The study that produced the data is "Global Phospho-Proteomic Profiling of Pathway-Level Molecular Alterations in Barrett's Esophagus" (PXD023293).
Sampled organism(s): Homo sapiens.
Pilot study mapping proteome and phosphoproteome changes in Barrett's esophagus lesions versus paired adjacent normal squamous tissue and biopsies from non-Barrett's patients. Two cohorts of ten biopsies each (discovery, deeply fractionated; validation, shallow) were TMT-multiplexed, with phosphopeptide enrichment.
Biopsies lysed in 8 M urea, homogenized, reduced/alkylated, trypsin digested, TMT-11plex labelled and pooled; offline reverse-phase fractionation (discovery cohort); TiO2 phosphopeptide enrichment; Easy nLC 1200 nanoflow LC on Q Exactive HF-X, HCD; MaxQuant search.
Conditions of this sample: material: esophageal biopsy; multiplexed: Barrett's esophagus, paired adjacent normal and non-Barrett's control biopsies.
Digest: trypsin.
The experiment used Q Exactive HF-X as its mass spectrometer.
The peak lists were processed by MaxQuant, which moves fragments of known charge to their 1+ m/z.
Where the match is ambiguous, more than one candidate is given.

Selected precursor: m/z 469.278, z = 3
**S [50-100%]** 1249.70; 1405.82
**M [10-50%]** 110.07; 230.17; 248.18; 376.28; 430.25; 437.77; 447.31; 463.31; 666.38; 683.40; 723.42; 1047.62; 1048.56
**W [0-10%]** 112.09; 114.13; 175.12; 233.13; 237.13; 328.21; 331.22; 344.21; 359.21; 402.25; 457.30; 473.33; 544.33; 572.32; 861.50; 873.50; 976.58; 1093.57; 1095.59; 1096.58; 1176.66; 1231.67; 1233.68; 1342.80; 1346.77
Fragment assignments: 112.09 [immonium R-17], 230.17 [cleaved tag], 331.22 [a1], 359.21 [b1], 376.28 [y1], 402.25 [a2], 430.25 [b2], 463.31 [y2], 666.38 [b4-17], 683.40 [b4], 723.42 [y4], 976.58 [y6], 1047.62 [y7], 1405.82 [precursor]
Top candidate: [TMT6plex]-EAPRPYSK[TMT6plex]
Estimated probability: 99%
Mods: a TMT 6/10/11-plex tag on the N-terminus and a TMT 6/10/11-plex tag on K8
Monoisotopic mass: 1404.8131 Da
Intensity explained: 50%
Bonds covered: 5 of 7
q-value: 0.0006
Source protein: Disintegrin and metalloproteinase domain-containing protein 9 (ADAM9, Q13443)
Residues: 57-64
Organism: Homo sapiens
Observed mass: 1404.812 Da
Order not shown by the fragments: P3-R4, P5-Y6